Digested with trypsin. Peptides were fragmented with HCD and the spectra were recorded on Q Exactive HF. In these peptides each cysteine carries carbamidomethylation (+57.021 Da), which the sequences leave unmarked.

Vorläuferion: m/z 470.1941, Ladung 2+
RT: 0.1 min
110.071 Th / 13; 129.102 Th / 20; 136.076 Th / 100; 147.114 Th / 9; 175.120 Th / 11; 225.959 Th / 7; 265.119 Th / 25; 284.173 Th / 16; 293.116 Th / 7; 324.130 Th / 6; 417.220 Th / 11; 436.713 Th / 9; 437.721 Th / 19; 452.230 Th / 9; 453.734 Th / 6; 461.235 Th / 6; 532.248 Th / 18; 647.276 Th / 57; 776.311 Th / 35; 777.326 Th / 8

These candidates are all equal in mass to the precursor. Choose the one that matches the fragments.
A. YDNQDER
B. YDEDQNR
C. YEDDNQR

Candidate C: YEDDNQR. Per candidate, the matched b and y ions number 2 for A, 4 for B and 6 for C.

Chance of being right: 99%
Fragment ions: 136.076 -> Y immonium, 175.120 -> y1+, 265.119 -> a2+, 293.116 -> b2+, 417.220 -> y3+, 532.248 -> y4+, 647.276 -> y5+, 776.311 -> y6+